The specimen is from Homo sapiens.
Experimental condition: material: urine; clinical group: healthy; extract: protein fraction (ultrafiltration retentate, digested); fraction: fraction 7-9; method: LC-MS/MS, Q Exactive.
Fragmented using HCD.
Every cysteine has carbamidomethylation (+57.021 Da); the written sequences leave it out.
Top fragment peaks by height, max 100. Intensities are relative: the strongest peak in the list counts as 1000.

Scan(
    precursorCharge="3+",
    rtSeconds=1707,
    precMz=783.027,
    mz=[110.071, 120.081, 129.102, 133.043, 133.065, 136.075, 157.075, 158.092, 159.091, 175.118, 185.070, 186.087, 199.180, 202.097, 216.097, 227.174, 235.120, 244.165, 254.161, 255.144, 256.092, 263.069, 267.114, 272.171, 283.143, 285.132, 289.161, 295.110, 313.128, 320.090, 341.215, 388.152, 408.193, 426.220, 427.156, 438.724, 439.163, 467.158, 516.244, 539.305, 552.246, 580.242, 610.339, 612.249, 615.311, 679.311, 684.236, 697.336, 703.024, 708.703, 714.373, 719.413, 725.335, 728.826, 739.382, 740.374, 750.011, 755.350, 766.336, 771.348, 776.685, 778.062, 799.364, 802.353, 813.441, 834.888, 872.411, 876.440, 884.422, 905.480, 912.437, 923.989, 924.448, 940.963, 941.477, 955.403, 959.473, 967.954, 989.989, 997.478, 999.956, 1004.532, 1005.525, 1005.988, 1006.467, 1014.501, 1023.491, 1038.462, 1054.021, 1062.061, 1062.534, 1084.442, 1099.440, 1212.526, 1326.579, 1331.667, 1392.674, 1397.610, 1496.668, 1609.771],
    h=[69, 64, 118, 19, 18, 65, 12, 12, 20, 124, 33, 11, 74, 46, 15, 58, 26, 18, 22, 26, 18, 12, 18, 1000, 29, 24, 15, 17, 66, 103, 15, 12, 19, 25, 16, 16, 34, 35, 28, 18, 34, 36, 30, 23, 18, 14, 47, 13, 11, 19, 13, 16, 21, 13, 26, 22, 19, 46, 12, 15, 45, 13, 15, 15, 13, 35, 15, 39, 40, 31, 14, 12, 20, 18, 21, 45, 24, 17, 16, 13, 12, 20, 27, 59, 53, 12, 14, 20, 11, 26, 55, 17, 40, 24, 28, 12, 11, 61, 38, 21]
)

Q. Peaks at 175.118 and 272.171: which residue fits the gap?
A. Taking the difference yields 97.053, in agreement with proline (P), residue mass 97.053.

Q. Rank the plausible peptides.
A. GDM[Oxidation]FLVANLGTKEPCHSSDPR (confidence 90%)

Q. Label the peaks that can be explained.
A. 175.118 (y1) | 272.171 (y2) | 955.403 (y8) | 1084.442 (y9) | 799.364 (y14²⁺) | 834.888 (y15²⁺) | 884.422 (y16²⁺) | 940.963 (y17²⁺) | 1014.501 (y18²⁺) | 320.090 (b3) | 467.158 (b4) | 580.242 (b5) | 679.311 (b6) | 1392.674 (b13) | 1038.462 (b19²⁺) | 158.092 (y1-NH3) | 254.161 (y2-H2O) | 255.144 (y2-NH3) | 1005.988 (y18-NH3²⁺) | 256.092 (b3-CH4SO) | 516.244 (b5-CH4SO) | 615.311 (b6-CH4SO) | 439.163 (a4) | 552.246 (a5) | 186.087 (AN internal) | 263.069 (DM[Oxidation] internal) | 267.114 (M[Oxidation]F-CO internal) | 295.110 (M[Oxidation]F internal) | 408.193 (M[Oxidation]FL internal) | 427.156 (HSSD internal) | 684.236 (PCHSSD internal) | 110.071 (imm(H)) | 120.081 (imm(F)) | 133.043 (imm(C(cam)))

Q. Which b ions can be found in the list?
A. b3, b4, b5, b6, b13 and b19.

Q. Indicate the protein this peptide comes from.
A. Biotinidase (BTD, P43251), residues 165 to 185.